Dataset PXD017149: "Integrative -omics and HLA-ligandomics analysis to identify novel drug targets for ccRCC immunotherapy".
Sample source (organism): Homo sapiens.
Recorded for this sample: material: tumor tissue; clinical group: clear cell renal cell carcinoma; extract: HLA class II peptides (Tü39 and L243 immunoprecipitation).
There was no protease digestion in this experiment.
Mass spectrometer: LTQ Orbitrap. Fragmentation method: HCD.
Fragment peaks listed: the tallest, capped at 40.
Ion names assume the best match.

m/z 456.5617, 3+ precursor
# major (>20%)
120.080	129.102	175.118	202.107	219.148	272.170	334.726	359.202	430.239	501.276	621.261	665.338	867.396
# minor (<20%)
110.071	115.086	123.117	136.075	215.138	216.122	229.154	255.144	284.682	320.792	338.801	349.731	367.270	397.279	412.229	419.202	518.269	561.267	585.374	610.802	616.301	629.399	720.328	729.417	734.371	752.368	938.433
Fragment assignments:
120.080 imm(F)
175.118 y1
219.148 a2
255.144 y2-NH3
272.170 y2
359.202 y3
412.229 y4-H2O
419.202 internal RFD
430.239 y4
501.276 y5
518.269 internal VRFD
561.267 y10 2+
610.802 y11 2+
616.301 y6
665.338 b5
752.368 b6
867.396 b7
938.433 b8
Candidate: FVRFDSDAASPR (confidence 99%)
Formula: C60H90N18O19
Share of listed intensity explained: 64%
Bond coverage: 9 of 11
Neutral mass: 1366.663 Da